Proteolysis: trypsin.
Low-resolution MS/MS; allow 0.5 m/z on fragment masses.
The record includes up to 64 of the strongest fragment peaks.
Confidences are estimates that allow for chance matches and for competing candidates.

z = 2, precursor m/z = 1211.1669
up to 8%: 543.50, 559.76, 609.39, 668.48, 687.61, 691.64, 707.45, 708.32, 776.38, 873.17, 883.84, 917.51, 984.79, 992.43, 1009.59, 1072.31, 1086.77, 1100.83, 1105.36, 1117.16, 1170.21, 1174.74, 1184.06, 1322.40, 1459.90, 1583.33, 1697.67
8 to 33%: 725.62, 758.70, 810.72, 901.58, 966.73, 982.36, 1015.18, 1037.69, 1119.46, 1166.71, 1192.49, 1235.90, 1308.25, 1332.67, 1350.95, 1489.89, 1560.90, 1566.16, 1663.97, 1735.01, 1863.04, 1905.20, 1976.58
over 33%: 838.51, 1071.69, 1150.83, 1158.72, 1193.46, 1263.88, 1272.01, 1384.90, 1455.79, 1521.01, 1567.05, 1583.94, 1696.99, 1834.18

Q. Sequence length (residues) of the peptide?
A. Peptide length = 23 residues.

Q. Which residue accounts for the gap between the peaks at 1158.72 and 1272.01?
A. The step is 113.29; leucine or isoleucine (L/I) has residue mass 113.08 and matches it.

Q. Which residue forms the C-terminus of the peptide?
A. Arginine (R)

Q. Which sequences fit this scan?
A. FGAQLAHIQALISGIE(+14.02)AQLGDVR 90%

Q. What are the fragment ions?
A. y6 687.61, b7-H2O 707.45, b7 725.62, y7 758.70, a8 810.72, b8 838.51, y8 901.58, y17 2+ 917.51, b9 966.73, b10 1037.69, y10 1071.69, b11 1150.83, y11 1158.72, a12 1235.90, b12 1263.88, y12 1272.01, b13-H2O 1332.67, b13 1350.95, y13 1384.90, y14 1455.79, b15 1521.01, y15 1583.94, b16 1663.97, y16 1696.99, b17 1735.01, y17 1834.18, b18 1863.04, y18 1905.20